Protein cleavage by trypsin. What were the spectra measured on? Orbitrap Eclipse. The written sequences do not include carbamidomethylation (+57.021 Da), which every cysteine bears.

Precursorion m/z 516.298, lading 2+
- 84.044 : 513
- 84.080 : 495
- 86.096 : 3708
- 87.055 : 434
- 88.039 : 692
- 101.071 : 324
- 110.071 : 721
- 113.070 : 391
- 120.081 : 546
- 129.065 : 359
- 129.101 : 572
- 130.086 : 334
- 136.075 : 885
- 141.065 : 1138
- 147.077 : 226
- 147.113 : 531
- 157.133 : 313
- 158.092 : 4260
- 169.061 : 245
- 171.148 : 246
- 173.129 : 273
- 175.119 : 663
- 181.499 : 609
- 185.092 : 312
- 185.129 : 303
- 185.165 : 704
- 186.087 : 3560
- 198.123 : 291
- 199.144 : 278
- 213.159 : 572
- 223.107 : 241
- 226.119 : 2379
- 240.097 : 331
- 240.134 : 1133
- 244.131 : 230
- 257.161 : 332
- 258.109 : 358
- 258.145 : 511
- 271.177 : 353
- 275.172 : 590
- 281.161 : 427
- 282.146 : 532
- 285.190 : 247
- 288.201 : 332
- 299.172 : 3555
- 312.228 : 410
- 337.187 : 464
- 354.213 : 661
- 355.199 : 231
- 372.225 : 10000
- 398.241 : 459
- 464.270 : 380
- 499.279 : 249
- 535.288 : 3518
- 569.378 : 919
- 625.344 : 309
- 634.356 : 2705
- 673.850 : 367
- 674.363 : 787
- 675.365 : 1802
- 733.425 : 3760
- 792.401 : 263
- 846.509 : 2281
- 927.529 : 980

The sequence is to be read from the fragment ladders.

The precursor has m/z 516.298 and charge 2+, which gives a neutral mass of 1030.581 Da.

y series (read from the C-terminus; start 19.018, water plus a proton):
y1 147.113: +128.095 = K
y2 275.172: +128.059 = Q
y3 372.225: +97.053 = P
y4 535.288: +163.063 = Y
y5 634.356: +99.068 = V
y6 733.425: +99.069 = V
y7 846.509: +113.084 = L/I
Remainder from the last y ion to MH+: 185.08 = tentatively A + N, or G + Q, order unknown

b ladder from the N-terminus, baseline proton = 1.007:
b2 186.087: +185.080 = tentatively A + N, or G + Q, order unknown
b3 299.172: +113.085 = L/I
b4 398.241: +99.069 = V

Sequence with mass gaps: <185.080>LVVYPQK. Each L may be isoleucine.

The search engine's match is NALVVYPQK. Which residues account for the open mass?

NA accounts for the 185.080 gap (calc. 185.080).
Its calculated mass is 1030.581 Da, and the precursor gives 1030.581.

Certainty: very high
Fragment ions:
147.113  y1
275.172  y2
372.225  y3
535.288  y4
634.356  y5
733.425  y6
846.509  y7
186.087  b2
299.172  b3
398.241  b4
129.101  y1-H2O
130.086  y1-NH3
257.161  y2-H2O
258.145  y2-NH3
354.213  y3-H2O
355.199  y3-NH3
169.061  b2-NH3
281.161  b3-H2O
282.146  b3-NH3
87.055  a1
158.092  a2
271.177  a3
157.133  internal-AL-CO
171.148  internal-VV-CO
185.129  internal-AL
185.165  internal-LV-CO
198.123  internal-PQ-CO
199.144  internal-VV
213.159  internal-LV
226.119  internal-PQ
312.228  internal-LVV
84.044  imm(Q-NH3)
84.080  imm(K-NH3)
86.096  imm(L/I)
101.071  imm(Q)
136.075  imm(Y)